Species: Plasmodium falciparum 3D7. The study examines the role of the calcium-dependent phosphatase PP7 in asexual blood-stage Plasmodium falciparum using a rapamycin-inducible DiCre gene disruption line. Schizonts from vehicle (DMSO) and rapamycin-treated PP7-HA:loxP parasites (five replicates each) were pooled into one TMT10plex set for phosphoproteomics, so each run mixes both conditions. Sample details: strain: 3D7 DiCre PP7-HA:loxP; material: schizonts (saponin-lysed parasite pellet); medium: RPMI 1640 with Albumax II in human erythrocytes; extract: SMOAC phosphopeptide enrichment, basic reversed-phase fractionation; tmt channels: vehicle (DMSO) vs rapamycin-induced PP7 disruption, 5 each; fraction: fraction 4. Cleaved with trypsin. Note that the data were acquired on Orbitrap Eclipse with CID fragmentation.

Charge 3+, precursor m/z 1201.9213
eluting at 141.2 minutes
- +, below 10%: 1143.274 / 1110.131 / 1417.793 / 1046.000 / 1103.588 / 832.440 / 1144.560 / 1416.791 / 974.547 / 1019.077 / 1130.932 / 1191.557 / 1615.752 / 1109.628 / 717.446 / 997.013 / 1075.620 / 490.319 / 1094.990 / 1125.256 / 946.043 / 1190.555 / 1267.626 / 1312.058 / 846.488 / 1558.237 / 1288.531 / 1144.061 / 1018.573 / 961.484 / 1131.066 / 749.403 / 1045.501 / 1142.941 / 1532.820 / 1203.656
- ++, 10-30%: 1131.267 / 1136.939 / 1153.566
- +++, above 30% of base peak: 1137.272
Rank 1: (tmt)-ENYIT(ph)ENDS(ph)IFK(tmt)DTIVEQENINK(tmt)
Chance of being right: 90%
Could also be: none close
Molecular formula: C143[13C]12H248N33[15N]3O57P2 | Precursor error: +0.5 ppm | Taxon: Plasmodium falciparum | Precursor neutral mass: 3602.742 Da | Residues the ladder does not order: E1-I4, T5-D8, S9-I10, F11-D13, T14-V16, N20-I21, N22-K23
Peak labels: 490.32 = y2, 717.45 = y4, 749.40 = b4, 832.44 = b5-H3PO4, 846.49 = y5, 961.48 = b6-H3PO4, 974.55 = y6, 1018.57 = y13^2, 1019.08 = y13^2 isotope, 1045.50 = b13-H3PO4^2, 1103.59 = y7, 1109.63 = y15-H3PO4^2, 1110.13 = y15-H3PO4^2 isotope, 1190.56 = b8-H3PO4, 1191.56 = b8-H3PO4 isotope, 1288.53 = b8, 1416.79 = y10, 1417.79 = y10 isotope